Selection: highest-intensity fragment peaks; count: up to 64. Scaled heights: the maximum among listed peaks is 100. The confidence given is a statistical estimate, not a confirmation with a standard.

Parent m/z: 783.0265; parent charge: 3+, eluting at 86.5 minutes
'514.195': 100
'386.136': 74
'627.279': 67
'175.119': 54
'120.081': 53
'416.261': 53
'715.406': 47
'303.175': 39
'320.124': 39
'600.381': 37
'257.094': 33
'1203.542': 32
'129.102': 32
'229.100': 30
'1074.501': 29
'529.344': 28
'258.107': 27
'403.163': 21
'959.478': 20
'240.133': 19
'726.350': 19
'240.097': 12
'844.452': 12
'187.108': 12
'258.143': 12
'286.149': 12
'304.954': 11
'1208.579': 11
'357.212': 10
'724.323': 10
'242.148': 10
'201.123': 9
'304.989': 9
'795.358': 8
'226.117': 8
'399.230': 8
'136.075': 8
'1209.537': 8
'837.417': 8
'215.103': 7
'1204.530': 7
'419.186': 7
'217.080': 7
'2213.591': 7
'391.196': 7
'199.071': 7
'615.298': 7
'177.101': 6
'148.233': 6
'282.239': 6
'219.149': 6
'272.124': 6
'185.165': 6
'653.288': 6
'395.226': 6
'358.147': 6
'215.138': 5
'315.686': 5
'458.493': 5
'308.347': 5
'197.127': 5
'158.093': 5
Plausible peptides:
1. C[Pyro-carbamidomethyl]LEQLVFGDVEDDEDALLQR: likely, 75%
Observed mass: 2346.058 Da
Ion assignments:
- imm F, 120.081
- y1-17, 158.093
- y1, 175.119
- int(DV-28), 187.108
- int(DV), 215.103
- a2, 229.100
- int(EQ-18), 240.097
- int(QL), 242.148
- b2, 257.094
- int(EQ), 258.107
- int(GDV), 272.124
- y2-17, 286.149
- y2, 303.175
- int(FGD), 320.124
- a3, 358.147
- b3, 386.136
- y3-17, 399.230
- y3, 416.261
- b4, 514.195
- y4, 529.344
- y5, 600.381
- b5, 627.279
- y6, 715.406
- b6, 726.350
- y7, 844.452
- y8, 959.478
- y9, 1074.501
- y10, 1203.542

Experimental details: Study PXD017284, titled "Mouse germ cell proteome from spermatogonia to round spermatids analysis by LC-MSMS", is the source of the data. Taxon: Mus musculus. Recorded for this sample: material: male germ cells; fraction: fraction 1. The protein sample was treated with trypsin for digestion. Tandem mass spectra were obtained on Q Exactive HF by means of HCD fragmentation.